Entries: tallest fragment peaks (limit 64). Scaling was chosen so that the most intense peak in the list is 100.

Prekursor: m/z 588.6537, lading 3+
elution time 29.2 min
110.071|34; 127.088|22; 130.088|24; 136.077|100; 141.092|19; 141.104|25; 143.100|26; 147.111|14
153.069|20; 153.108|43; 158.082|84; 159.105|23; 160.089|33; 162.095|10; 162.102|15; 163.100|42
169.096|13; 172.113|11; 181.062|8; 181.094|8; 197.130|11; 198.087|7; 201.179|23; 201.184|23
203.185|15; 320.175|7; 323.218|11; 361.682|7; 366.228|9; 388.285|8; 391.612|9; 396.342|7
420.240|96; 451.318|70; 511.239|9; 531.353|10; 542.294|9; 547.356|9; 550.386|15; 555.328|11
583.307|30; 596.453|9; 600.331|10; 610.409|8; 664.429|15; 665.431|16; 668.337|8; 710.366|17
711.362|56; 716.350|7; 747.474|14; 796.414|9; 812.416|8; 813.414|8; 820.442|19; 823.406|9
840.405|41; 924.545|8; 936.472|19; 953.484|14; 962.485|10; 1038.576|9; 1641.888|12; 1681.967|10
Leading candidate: [+304.2054]-DYQELM[+15.9949]NVK[+304.2054] [99%]
Mods: an iTRAQ 8-plex tag on the N-terminus, oxidation on M6 and an iTRAQ 8-plex tag on K9
Molecular formula: C63[13C]14H126N18[15N]2O24S
Calculated monoisotopic mass: 1762.9385 Da
Precursor mass error: +0.4 ppm
Matched intensity: 34%
Bonds covered: 8 of 8
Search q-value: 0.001
Protein match: Keratin, type II cytoskeletal 2 epidermal (KRT2, P35908)
Protein positions: 462-470
Species: Homo sapiens
Ions assigned: imm Y at 136.077, b_1 at 420.240, y_1 at 451.318, y_2 at 550.386, b_2 at 583.307, y_3 at 664.429, b_3 at 711.362, b_4 at 840.405, y_5 at 924.545, b_5 at 953.484

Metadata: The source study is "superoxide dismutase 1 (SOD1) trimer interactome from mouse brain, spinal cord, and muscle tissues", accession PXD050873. This sample is of Mus musculus origin. Conditions of this sample: genotype: wild type; material: skeletal muscle; extract: bead-bound proteins from SOD1 pull-down. The proteins underwent trypsin digestion. Spectra from 5800 TOF/TOF.